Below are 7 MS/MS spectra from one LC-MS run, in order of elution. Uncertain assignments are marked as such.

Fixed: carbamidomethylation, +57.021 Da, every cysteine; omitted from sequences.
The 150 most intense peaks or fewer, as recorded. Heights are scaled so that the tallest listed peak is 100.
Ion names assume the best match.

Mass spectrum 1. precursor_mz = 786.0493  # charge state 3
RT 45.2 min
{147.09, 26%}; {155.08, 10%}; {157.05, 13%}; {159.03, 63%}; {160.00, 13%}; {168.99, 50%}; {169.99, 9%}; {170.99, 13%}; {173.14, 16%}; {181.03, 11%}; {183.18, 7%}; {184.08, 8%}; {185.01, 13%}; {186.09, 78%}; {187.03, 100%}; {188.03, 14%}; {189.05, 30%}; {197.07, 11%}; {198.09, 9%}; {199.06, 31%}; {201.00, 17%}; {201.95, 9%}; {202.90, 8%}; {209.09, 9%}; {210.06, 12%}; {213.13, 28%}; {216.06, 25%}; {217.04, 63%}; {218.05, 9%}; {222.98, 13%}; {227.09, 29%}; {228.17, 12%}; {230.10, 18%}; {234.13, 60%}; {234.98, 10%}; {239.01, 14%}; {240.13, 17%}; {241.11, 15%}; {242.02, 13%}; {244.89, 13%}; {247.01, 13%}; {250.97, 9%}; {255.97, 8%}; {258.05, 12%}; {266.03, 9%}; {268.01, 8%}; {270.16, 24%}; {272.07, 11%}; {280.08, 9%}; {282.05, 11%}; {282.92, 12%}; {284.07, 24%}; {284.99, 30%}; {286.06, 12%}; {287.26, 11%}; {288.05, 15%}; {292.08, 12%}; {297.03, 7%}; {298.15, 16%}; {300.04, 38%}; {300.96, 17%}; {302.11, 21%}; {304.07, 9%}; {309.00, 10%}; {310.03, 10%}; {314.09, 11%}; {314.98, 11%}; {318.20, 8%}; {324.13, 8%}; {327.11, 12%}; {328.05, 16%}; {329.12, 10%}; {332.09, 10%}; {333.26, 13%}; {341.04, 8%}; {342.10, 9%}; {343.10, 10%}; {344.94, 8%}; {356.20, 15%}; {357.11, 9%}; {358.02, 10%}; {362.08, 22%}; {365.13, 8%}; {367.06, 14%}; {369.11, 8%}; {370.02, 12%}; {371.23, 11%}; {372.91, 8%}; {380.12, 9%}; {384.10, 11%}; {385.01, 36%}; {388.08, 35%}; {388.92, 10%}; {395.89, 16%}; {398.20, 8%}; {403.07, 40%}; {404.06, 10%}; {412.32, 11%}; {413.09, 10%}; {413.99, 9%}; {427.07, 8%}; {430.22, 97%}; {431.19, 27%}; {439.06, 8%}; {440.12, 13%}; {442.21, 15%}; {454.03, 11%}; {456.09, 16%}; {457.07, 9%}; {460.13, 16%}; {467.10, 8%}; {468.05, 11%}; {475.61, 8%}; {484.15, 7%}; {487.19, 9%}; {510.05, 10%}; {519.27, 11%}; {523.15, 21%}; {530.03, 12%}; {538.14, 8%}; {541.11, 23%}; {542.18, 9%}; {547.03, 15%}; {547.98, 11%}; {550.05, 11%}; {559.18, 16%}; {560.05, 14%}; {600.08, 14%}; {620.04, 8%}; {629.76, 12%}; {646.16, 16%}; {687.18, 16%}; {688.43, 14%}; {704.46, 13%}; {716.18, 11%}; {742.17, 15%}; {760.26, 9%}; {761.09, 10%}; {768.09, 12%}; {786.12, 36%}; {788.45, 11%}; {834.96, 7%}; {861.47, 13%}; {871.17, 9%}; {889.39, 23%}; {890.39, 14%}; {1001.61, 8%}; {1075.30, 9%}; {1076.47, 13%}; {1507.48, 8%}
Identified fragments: [(147.09, "y(1)"), (234.13, "y(2)"), (333.26, "y(3)"), (430.22, "y(4)"), (788.45, "y(7)"), (889.39, "y(8)"), (187.03, "b(2)"), (302.11, "b(3)"), (403.07, "b(4)"), (687.18, "b(7)"), (217.04, "y(2)-NH3"), (168.99, "b(2)-H2O"), (284.07, "b(3)-H2O"), (284.99, "b(3)-NH3"), (385.01, "b(4)-H2O"), (484.15, "b(5)-H2O"), (159.03, "a(2)"), (216.06, "y(2)-H2O or y(4)^2"), (559.18, "b(6) or y(5)"), (404.06, "b(4)+i"), (431.19, "y(4)+i"), (890.39, "y(8)+i")]
Potential peptides:
#1 GQ[Deamidated]DTVGQYSETNSVTTKEPVSK, 0.30
#2 GQDTVGQ[Deamidated]YSETNSVTTKEPVSK, 0.25
#3 GQDTVGQYSETN[Deamidated]SVTTKEPVSK, 0.25
Precursor neutral mass: 2355.126 Da

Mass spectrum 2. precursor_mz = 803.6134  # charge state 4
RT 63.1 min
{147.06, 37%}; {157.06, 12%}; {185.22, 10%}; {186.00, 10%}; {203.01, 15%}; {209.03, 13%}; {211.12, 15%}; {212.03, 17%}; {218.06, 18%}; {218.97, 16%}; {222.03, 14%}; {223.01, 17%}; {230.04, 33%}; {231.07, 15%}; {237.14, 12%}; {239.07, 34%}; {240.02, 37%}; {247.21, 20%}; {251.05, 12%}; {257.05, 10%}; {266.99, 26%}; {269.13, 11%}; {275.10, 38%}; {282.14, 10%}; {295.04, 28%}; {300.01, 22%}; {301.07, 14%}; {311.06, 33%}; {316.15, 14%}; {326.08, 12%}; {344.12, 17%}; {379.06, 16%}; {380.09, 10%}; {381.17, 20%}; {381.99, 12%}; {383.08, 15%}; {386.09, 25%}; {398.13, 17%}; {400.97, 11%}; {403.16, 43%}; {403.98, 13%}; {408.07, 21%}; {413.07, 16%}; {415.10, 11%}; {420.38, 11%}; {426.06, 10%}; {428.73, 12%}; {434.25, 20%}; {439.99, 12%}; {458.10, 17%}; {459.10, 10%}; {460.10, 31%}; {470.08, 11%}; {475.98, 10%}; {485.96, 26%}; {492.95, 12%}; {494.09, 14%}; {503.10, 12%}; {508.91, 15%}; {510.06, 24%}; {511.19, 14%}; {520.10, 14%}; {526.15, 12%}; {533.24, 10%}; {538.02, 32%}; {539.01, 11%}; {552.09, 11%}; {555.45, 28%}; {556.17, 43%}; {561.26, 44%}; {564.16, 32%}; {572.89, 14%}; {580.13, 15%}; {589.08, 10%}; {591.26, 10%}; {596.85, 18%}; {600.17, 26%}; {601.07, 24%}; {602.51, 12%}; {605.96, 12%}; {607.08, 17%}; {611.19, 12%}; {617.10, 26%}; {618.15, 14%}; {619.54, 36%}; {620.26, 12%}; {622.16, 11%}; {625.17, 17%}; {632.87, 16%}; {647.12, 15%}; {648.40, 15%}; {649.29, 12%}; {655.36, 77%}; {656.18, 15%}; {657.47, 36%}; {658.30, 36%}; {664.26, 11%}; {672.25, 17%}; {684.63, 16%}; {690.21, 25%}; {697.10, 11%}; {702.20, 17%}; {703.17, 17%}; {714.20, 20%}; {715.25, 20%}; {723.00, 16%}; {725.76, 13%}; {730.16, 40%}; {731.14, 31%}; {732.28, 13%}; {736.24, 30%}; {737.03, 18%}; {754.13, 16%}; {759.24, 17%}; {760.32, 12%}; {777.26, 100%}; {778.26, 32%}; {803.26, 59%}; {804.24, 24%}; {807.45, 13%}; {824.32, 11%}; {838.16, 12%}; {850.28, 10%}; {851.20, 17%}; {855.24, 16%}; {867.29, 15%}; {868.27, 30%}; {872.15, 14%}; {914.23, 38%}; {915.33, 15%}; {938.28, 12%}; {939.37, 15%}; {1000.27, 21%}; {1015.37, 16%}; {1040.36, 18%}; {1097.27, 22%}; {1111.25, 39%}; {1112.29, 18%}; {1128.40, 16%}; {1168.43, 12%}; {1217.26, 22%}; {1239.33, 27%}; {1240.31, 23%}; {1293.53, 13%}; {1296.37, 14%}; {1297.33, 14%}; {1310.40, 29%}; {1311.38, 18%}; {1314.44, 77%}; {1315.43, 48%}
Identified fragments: [(147.06, "y(1)"), (218.06, "y(2)"), (275.10, "y(3)"), (403.16, "y(4)"), (460.10, "y(5)"), (561.26, "y(6)"), (690.21, "y(7)"), (777.26, "y(8)"), (914.23, "y(9)"), (1015.37, "y(10)"), (1314.44, "y(13)"), (257.05, "b(2)"), (672.25, "y(7)-H2O"), (239.07, "b(2)-H2O"), (240.02, "b(2)-NH3"), (1293.53, "b(12)-H2O"), (386.09, "b(3)-H2O or y(4)-NH3"), (403.98, "y(4)+i"), (778.26, "y(8)+i"), (915.33, "y(9)+i"), (1315.43, "y(13)+i")]
Potential peptides:
#1 QQM[Oxidation]TNLHAGDQAYM[Dioxidation]FLPSDTHSETGQGAK, 0.75
Precursor neutral mass: 3210.424 Da

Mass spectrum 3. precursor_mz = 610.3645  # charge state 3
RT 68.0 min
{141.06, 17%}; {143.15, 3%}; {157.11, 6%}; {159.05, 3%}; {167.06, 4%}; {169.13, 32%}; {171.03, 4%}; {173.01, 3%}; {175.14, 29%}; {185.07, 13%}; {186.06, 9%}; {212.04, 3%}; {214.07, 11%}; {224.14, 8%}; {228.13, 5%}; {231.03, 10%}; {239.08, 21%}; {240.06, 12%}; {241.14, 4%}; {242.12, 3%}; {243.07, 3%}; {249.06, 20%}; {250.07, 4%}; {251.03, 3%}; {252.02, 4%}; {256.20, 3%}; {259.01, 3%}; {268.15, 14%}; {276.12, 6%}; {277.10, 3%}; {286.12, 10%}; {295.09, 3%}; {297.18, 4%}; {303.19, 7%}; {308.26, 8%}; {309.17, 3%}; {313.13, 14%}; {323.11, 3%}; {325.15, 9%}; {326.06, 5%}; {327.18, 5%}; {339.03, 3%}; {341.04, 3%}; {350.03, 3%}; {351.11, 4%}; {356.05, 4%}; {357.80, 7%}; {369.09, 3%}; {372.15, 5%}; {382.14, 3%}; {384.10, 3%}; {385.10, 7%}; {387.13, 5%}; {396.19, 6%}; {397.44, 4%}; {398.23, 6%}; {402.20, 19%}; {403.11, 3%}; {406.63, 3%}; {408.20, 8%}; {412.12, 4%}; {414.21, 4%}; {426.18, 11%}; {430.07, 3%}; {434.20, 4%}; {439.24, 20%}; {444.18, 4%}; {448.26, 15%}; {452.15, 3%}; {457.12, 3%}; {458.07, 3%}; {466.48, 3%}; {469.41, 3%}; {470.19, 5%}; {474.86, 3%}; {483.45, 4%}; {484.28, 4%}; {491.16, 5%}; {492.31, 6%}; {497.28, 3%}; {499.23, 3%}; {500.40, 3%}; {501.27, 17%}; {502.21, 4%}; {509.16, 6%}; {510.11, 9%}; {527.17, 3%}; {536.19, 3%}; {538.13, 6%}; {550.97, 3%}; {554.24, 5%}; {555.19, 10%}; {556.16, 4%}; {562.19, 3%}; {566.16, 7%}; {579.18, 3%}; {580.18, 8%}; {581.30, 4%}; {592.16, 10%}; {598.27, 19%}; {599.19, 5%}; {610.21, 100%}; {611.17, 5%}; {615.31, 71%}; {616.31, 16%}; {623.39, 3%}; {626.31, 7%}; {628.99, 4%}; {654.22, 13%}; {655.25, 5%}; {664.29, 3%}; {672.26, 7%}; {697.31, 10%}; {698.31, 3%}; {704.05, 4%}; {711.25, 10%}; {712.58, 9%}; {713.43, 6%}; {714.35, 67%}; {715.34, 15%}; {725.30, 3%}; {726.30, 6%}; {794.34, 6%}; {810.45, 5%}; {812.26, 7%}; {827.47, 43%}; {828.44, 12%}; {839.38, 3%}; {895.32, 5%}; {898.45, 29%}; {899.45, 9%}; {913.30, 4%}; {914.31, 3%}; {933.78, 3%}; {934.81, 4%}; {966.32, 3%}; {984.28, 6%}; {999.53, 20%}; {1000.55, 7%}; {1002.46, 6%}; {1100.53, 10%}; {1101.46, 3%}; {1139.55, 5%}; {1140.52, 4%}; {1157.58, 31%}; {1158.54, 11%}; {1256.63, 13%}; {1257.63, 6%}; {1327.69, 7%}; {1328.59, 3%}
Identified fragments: [(175.14, "y(1)"), (303.19, "y(2)"), (402.20, "y(3)"), (501.27, "y(4)"), (615.31, "y(5)"), (308.26, "y(5)^2"), (714.35, "y(6)"), (357.80, "y(6)^2"), (827.47, "y(7)"), (898.45, "y(8)"), (999.53, "y(9)"), (1100.53, "y(10)"), (1157.58, "y(11)"), (1256.63, "y(12)"), (1327.69, "y(13)"), (664.29, "y(13)^2"), (672.26, "b(6)"), (1002.46, "b(10)"), (286.12, "y(2)-NH3"), (598.27, "y(5)-NH3"), (697.31, "y(6)-NH3"), (810.45, "y(7)-NH3"), (259.01, "b(2)-H2O"), (387.13, "b(3)-H2O"), (555.19, "b(5)-H2O"), (654.22, "b(6)-H2O"), (711.25, "b(7)-H2O"), (249.06, "a(2)"), (403.11, "y(3)+i"), (599.19, "y(5)-NH3+i"), (616.31, "y(5)+i"), (698.31, "y(6)-NH3+i"), (715.34, "y(6)+i"), (828.44, "y(7)+i"), (899.45, "y(8)+i"), (1000.55, "y(9)+i"), (1101.46, "y(10)+i"), (1158.54, "y(11)+i"), (1257.63, "y(12)+i")]
Potential peptides:
#1 EFKPAVGTTALVNVVKR, 0.99
Monoisotopic mass: 1828.0571 Da; Precursor error: +8.0 ppm; Cleavages seen: 13 of 16; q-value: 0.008; Precursor neutral mass: 1828.072 Da

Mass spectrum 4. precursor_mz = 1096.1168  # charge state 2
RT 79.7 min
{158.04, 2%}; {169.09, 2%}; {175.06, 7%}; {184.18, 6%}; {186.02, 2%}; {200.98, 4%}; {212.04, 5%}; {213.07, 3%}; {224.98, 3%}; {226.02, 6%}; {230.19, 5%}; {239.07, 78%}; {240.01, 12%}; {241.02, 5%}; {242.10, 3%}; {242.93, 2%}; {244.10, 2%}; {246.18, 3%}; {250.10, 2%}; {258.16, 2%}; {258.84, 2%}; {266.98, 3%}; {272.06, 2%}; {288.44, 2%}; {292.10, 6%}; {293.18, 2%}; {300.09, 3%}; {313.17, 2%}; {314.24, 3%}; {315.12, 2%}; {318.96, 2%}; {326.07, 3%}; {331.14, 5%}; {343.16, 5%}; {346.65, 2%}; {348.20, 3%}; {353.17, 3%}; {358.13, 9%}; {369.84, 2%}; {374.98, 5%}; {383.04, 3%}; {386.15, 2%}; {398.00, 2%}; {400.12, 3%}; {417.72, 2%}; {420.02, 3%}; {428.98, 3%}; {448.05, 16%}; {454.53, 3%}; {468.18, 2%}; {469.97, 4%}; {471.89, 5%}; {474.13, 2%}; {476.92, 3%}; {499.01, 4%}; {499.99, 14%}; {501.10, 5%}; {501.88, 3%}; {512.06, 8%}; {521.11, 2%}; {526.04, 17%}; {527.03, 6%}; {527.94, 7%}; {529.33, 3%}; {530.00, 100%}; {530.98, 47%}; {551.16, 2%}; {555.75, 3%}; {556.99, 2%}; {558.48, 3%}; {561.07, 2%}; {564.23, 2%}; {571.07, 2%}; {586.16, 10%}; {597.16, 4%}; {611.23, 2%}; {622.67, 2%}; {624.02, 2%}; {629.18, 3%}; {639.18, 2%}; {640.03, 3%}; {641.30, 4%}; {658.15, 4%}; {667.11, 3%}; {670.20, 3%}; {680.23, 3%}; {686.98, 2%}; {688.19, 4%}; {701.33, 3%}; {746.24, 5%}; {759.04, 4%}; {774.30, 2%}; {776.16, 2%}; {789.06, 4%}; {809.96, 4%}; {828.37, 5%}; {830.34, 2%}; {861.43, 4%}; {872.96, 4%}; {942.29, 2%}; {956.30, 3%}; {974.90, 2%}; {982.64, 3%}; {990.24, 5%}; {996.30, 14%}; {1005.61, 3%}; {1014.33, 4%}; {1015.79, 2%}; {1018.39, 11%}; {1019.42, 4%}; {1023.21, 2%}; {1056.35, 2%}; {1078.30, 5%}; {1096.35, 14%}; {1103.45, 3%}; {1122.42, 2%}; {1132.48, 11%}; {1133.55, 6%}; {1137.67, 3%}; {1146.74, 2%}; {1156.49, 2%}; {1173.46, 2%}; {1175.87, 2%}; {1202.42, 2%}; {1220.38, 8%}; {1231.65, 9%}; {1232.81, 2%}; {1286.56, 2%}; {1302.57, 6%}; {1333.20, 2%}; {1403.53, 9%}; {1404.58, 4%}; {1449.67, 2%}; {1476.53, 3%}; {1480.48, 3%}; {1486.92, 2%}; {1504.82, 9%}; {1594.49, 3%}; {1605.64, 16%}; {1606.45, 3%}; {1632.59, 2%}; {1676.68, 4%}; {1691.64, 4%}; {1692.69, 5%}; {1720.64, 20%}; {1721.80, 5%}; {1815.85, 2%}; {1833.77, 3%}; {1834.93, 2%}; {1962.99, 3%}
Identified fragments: [(175.06, "y(1)"), (774.30, "y(7)"), (1018.39, "y(9)"), (1132.48, "y(10)"), (1231.65, "y(11)"), (1302.57, "y(12)"), (1403.53, "y(13)"), (1504.82, "y(14)"), (1605.64, "y(15)"), (1720.64, "y(16)"), (1833.77, "y(17)"), (230.19, "b(2)"), (358.13, "b(4)"), (586.16, "b(6)"), (530.00, "b(11)^2"), (1173.46, "b(12)"), (158.04, "y(1)-NH3"), (1815.85, "y(17)-H2O"), (212.04, "b(2)-H2O"), (942.29, "b(10)-H2O"), (1156.49, "b(12)-NH3"), (1019.42, "y(9)+i"), (1133.55, "y(10)+i"), (1232.81, "y(11)+i"), (1404.58, "y(13)+i"), (1606.45, "y(15)+i"), (1721.80, "y(16)+i"), (1834.93, "y(17)+i")]
Potential peptides:
#1 KTGAIN[Deamidated]TTTAVNPFSVLATKR, 0.98
Monoisotopic mass: 2190.2008 Da; Precursor error: +8.3 ppm; Cleavages seen: 12 of 20; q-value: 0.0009; Precursor neutral mass: 2190.219 Da

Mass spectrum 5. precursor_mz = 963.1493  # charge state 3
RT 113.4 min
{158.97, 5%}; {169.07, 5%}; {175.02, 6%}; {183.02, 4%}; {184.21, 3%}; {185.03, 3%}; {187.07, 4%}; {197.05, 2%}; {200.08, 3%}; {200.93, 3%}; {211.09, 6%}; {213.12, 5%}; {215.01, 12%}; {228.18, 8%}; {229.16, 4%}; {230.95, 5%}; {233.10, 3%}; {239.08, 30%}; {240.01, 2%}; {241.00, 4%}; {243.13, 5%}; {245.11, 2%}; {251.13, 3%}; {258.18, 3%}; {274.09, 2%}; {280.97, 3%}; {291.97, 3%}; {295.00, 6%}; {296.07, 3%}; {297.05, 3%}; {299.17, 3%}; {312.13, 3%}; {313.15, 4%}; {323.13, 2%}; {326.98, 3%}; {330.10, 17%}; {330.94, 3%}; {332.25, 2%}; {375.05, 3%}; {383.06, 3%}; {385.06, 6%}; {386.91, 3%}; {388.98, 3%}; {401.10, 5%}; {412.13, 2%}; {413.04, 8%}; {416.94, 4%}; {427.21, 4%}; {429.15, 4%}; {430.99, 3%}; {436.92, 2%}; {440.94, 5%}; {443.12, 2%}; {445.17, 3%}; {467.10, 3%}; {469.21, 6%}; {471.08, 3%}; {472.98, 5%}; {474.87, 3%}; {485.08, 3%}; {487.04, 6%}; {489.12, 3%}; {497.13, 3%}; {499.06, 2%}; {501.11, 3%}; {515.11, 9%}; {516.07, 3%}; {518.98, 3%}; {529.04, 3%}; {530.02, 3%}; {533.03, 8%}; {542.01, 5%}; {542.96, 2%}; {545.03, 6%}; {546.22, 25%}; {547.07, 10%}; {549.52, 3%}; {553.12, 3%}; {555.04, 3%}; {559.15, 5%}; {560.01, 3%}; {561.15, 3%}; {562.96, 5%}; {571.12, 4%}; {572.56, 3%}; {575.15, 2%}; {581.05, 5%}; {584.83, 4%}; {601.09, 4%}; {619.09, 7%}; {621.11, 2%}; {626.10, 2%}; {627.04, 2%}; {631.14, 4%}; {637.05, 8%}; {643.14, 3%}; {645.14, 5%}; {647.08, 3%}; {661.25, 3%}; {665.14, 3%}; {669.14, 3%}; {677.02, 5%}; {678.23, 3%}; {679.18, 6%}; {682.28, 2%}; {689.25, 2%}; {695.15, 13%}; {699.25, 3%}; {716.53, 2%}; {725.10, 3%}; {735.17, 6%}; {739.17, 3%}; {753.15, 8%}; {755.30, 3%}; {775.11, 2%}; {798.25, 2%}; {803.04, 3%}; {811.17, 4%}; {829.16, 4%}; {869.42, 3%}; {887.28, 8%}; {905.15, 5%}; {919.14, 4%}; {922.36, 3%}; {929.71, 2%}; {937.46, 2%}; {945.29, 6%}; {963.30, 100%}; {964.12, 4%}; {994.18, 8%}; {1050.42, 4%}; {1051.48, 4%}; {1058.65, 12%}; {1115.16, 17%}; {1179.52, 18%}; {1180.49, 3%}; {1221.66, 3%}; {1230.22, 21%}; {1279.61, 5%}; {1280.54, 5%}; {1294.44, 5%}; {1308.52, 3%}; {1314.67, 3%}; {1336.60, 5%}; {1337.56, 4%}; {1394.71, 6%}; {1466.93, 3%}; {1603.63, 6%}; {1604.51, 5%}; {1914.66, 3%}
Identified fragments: [(175.02, "y(1)"), (489.12, "y(3)"), (245.11, "y(3)^2"), (546.22, "y(4)"), (274.09, "y(4)^2"), (661.25, "y(5)"), (1050.42, "y(8)"), (1179.52, "y(9)"), (1294.44, "y(10)"), (1603.63, "y(13)"), (994.18, "y(16)^2"), (1058.65, "y(17)^2"), (1115.16, "y(18)^2"), (1230.22, "y(20)^2"), (1279.61, "y(21)^2"), (1394.71, "y(23)^2"), (215.01, "b(2)"), (330.10, "b(3)"), (429.15, "b(4)"), (197.05, "b(2)-H2O"), (187.07, "a(2)"), (401.10, "a(4)"), (158.97, "imm. W"), (547.07, "y(4)+i"), (1180.49, "y(9)+i"), (1604.51, "y(13)+i")]
Potential peptides:
#1 VDDVTEIEQVRPLVDEEFIN[Deamidated]GWQR, 0.98
Monoisotopic mass: 2886.4036 Da; Precursor error: +7.8 ppm; Cleavages seen: 15 of 23; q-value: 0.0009; Precursor neutral mass: 2886.426 Da

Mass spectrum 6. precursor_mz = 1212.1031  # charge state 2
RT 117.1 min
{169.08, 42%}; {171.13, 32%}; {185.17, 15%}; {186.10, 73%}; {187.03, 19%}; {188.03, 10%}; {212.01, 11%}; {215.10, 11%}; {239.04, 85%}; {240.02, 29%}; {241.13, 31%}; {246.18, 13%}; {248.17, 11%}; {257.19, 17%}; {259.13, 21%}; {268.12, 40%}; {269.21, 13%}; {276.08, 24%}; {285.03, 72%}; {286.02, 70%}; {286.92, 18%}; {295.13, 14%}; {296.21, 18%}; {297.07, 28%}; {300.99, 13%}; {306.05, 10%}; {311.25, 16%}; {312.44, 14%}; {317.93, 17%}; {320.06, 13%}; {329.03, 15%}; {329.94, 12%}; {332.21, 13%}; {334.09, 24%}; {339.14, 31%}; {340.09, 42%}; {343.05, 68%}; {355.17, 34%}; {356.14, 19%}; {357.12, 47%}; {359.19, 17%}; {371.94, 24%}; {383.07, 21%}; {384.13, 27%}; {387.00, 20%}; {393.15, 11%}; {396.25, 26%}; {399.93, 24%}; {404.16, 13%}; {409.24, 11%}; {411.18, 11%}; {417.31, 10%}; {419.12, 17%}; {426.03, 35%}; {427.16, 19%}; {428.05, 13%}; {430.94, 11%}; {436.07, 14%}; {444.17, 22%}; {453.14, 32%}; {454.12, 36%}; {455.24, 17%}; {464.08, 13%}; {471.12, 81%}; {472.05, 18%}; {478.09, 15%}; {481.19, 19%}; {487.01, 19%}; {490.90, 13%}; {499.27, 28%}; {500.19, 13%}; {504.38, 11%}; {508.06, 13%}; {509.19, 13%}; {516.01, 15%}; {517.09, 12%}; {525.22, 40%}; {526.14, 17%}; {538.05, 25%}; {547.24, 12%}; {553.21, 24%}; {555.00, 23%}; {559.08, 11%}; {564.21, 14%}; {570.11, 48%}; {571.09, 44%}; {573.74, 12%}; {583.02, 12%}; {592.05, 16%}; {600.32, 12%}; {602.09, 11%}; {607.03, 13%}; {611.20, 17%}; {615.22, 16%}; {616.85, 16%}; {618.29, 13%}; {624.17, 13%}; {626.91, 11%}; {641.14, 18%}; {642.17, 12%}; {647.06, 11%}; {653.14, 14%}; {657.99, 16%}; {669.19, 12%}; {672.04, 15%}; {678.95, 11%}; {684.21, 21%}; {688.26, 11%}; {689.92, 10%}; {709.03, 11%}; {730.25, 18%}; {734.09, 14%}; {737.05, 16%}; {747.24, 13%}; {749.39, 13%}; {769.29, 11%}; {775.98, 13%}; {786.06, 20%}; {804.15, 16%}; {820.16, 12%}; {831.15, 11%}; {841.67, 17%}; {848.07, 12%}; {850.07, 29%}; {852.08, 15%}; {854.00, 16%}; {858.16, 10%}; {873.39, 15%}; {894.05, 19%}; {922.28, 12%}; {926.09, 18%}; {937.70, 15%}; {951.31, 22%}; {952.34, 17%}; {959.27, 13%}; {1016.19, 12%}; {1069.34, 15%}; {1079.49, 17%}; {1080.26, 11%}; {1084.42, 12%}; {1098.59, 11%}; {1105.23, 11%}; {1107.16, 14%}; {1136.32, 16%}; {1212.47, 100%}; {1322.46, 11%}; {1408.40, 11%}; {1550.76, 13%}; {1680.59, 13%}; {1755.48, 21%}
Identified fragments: [(246.18, "y(3)"), (343.05, "y(4)"), (618.29, "y(6)"), (747.24, "y(7)"), (951.31, "y(9)"), (1079.49, "y(10)"), (1322.46, "y(12)"), (1550.76, "y(14)"), (775.98, "y(14)^2"), (357.12, "b(4)"), (570.11, "b(6)"), (669.19, "b(7)"), (873.39, "b(9)"), (730.25, "y(7)-NH3"), (339.14, "b(4)-H2O"), (553.21, "b(6)-NH3"), (1084.42, "b(11)-NH3"), (329.03, "a(4)"), (453.14, "b(5)-H2O or y(5)-H2O"), (454.12, "b(5)-NH3 or y(5)-NH3"), (471.12, "b(5) or y(5)"), (952.34, "y(9)+i")]
Potential peptides:
#1 ADVANVVGFIDDQQFGEFKPAVG, 0.99
Monoisotopic mass: 2422.1805 Da; Precursor error: +4.6 ppm; Cleavages seen: 11 of 22; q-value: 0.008; Precursor neutral mass: 2422.192 Da

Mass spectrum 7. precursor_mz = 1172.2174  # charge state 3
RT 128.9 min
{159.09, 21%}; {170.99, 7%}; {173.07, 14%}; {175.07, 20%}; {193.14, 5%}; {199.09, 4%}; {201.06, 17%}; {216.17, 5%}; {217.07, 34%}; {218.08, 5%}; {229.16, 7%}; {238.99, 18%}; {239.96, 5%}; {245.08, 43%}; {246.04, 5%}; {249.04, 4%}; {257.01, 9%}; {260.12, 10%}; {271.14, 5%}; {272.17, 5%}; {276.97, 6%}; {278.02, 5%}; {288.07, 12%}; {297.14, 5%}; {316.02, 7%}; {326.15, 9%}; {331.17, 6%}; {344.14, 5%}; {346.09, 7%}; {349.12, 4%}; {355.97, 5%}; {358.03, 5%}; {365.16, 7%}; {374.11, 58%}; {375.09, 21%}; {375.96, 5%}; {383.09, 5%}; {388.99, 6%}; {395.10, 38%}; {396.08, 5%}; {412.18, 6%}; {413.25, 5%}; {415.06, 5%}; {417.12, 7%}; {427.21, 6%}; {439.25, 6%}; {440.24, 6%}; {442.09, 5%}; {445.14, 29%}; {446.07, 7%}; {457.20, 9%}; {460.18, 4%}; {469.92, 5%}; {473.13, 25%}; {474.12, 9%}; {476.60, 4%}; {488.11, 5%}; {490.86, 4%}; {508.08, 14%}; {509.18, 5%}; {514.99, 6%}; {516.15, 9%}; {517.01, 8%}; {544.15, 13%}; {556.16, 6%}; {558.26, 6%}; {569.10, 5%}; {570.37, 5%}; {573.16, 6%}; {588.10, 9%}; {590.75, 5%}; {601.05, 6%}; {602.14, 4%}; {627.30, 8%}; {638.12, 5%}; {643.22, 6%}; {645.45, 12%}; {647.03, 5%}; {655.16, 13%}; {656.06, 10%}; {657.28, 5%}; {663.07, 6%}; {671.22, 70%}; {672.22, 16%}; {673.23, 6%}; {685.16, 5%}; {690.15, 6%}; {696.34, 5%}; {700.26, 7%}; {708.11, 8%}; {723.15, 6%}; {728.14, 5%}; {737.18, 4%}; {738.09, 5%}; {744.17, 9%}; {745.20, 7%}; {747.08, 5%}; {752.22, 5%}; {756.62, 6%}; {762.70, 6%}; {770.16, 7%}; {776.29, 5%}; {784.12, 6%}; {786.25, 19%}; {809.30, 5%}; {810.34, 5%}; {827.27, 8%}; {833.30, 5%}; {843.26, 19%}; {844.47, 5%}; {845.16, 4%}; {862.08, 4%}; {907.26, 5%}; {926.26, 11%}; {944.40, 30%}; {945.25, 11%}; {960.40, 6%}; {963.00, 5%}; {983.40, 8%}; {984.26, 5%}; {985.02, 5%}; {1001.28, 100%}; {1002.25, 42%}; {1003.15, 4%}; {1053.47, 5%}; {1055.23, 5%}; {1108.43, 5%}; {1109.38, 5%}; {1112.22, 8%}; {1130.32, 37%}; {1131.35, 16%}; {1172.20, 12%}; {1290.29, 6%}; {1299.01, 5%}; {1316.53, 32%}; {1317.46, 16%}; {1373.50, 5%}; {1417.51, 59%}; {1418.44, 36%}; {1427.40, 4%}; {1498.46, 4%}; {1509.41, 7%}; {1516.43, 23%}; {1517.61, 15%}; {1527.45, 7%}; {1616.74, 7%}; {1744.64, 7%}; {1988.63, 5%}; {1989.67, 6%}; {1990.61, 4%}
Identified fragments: none
Potential peptides: no peptide assigned
Precursor neutral mass: 3513.630 Da

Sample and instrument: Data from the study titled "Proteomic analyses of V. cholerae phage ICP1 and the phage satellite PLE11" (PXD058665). The study's record names Vibrio cholerae O1 biovar El Tor str. N16961 and Vibrio phage ICP1_2006_E. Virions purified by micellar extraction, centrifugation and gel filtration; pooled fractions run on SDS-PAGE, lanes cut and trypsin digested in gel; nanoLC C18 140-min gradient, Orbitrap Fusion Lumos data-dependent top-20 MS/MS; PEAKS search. Experimental condition: strain: ICP1_2006_Dha_E deltaCRISPR deltacas2-3; material: purified ICP1 virions; genotype: PLE-negative host; treatment: infection with ICP1_2006_Dha_E deltaCRISPR deltacas2-3 at MOI 2.5. Protein cleavage by trypsin. The peptide ions were fragmented by HCD; the mass spectrometer was Orbitrap Fusion Lumos. Fragments were measured at unit resolution, so match them within 0.5 m/z.